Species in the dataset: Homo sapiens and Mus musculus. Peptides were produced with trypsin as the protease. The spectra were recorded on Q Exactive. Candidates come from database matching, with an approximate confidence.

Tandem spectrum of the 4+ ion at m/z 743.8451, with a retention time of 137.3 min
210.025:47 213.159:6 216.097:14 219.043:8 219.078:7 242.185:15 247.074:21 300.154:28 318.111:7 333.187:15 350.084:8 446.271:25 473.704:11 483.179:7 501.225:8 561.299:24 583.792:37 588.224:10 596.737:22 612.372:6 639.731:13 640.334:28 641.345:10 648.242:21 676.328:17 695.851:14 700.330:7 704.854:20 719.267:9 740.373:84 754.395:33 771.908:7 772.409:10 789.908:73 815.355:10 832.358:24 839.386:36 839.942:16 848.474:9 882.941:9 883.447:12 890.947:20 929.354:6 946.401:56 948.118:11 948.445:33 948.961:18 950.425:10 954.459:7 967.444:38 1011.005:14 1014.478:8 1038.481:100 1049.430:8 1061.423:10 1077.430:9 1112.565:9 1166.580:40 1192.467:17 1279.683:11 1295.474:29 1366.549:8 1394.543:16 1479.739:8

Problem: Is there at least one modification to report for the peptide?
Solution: No reportable modification.

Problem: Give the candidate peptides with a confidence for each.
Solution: MDNSRDLNMDCVVAEIKAQYDDIASR
Conf.: 0.99

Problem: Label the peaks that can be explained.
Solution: 219.043: int(DC), 219.078: a2+, 242.185: int(IK), 247.074: b2+, 300.154: int(VAE), 318.111: int(DCV), 333.187: y3+, 350.084: int(MDC), 446.271: y4+, 473.704: b8++, 561.299: y5+, 583.792: y10++, 588.224: b10-NH3++, 596.737: b10++, 639.731: b11-NH3++, 640.334: y11++, 648.242: b11++, 676.328: y6+, 695.851: y12-H2O++, 704.854: y12++, 740.373: y13++, 789.908: y14++, 832.358: b7+, 839.386: y7+, 890.947: y16++, 946.401: b8+, 950.425: y8-NH3+, 967.444: y8+, 1038.481: y9+, 1166.580: y10+, 1192.467: b10+, 1295.474: b11+, 1366.549: a12+, 1394.543: b12+, 1479.739: y13+

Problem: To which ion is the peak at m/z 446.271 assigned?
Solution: mz=446.271; ion=y4+; description=the last 4 residues (IASR), charge 1+

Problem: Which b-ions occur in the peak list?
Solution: b2, b7, b8, b10, b11 and b12.